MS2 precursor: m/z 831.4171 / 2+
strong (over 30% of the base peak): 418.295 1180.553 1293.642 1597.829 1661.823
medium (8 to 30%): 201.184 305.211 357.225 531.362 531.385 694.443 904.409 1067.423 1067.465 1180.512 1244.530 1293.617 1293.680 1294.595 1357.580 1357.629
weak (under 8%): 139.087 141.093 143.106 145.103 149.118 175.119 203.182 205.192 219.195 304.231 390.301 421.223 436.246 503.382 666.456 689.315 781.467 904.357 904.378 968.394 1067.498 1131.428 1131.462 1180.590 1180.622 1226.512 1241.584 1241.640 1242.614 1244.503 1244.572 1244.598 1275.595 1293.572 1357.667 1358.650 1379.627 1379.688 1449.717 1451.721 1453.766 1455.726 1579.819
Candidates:
  [iTRAQ8plex]-ILYSQC[Carbamidomethyl]GDVM[Oxidation]R	0.99
Calculated monoisotopic mass: 1660.8220 Da
Share of listed intensity explained: 32%
Bond coverage: 6 of 10
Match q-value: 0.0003
Protein match: Myosin light polypeptide 6 (MYL6B, A0ABI7ZUQ2)
Residues: 111-121
Species: Felis catus
Observed mass: 1660.820 Da
Interpreted peaks: 175.12 y1, 305.21 tag ion, 357.23 y3-CH4SO, 390.30 a1, 418.30 b1, 421.22 y3, 503.38 a2, 531.39 b2, 666.46 a3, 694.44 b3, 781.47 b4, 968.39 y8, 1131.46 y9, 1226.51 y10-H2O, 1244.53 y10, 1661.82 parent

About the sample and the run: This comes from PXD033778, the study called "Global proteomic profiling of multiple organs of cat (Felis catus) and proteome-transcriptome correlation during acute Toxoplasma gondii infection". Species sampled: Felis catus. Experimental condition: time: 7 days post-infection. Enzyme: trypsin. Which instrument? TripleTOF 5600.